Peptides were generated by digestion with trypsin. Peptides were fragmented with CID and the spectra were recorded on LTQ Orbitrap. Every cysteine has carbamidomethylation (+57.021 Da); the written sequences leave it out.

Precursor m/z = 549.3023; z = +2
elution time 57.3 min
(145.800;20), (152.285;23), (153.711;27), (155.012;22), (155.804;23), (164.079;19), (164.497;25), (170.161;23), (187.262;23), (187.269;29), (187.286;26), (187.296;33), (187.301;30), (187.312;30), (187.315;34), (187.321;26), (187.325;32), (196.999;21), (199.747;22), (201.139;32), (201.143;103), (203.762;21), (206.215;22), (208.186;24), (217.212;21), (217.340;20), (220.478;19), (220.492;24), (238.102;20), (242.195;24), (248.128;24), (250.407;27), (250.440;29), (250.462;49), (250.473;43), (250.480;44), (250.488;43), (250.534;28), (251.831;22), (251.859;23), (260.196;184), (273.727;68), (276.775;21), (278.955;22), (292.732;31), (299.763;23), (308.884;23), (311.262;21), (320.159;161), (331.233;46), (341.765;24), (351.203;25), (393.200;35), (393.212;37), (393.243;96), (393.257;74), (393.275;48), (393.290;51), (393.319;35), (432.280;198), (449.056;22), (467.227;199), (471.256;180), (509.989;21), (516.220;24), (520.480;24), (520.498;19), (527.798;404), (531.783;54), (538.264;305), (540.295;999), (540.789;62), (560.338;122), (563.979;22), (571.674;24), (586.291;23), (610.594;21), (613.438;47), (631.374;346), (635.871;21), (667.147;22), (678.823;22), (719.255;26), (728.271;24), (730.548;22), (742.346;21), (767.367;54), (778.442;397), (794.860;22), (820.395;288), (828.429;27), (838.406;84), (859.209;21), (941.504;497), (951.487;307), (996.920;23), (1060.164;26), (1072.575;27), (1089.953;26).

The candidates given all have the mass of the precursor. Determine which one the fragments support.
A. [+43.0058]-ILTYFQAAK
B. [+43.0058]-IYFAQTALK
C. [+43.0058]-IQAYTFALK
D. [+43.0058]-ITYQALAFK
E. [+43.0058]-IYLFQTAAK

B
Matched b and y ion counts: 4 for A, 14 for B, 7 for C, 3 for D and 5 for E.

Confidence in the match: probable
Fragment matches:
260.196 y2
320.159 b2
331.233 y3
432.280 y4
467.227 b3
471.256 y8++
538.264 b4
540.295 p-H2O++
540.789 p-NH3++
560.338 y5
631.374 y6
767.367 b6
778.442 y7
820.395 b7-H2O
838.406 b7
941.504 y8
951.487 b8